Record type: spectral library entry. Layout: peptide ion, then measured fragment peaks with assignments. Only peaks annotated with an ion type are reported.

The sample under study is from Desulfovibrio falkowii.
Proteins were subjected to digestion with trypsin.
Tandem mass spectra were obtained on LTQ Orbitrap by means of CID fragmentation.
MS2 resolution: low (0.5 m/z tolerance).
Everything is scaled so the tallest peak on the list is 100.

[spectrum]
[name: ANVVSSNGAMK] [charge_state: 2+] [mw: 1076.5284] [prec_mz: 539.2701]
185.8[13] [b2];
285.0[11] [b3];
356.0[9] [a4];
471.2[23] [b5];
530.6[32] [p-H2O²⁺];
607.2[12] [y6];
694.2[88] [y7];
793.3[100] [y8];
892.3[31] [y9]
Confidence: very high

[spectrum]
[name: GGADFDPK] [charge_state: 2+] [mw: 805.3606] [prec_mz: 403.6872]
129.0[8] [y1-H2O];
244.1[32] [y2];
300.9[8] [b4];
394.5[43] [p-H2O²⁺];
506.2[26] [y4];
545.1[16] [b6-H2O];
563.1[100] [b6];
621.1[62] [y5];
692.4[14] [y6]
Confidence: very high